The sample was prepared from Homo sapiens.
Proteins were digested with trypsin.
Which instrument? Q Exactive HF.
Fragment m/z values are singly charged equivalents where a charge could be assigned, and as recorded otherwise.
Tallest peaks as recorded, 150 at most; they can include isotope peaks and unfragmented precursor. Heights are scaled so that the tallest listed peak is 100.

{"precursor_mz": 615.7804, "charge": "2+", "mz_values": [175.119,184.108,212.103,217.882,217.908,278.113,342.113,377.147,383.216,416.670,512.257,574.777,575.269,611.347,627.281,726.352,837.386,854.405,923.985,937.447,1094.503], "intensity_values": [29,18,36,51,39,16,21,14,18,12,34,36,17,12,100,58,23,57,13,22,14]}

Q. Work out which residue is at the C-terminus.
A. The residue is arginine (R).

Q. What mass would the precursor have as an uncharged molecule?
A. It is 1229.546 Da, since (m/z − 1.00728) × 2 gives that value.

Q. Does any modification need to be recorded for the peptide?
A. Yes. On the peptide: oxidation on M3.

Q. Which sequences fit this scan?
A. QTM(ox)QVDEHAR [0.99]

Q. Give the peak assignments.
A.
* 175.12 = y1 +R
* 383.22 = y3 +HA
* 512.26 = y4 +E
* 627.28 = y5 +D
* 726.35 = y6 +V
* 854.41 = y7 +Q
* 377.15 = b3 +QTM(ox)
* 837.39 = y7-NH3
* 937.45 = y8-CH4SO
* 212.10 = b2-H2O

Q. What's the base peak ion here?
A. The peak at m/z 627.281 is assigned to y5, which represents the last 5 residues (DEHAR), charge 1+.

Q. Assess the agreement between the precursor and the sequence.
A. Calculation gives m/z 615.7802, hence an error of +0.3 ppm.

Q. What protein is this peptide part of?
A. 3-ketoacyl-CoA thiolase, mitochondrial (ACAA2, P42765), residues 215 to 224.

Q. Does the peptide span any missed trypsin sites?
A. None present.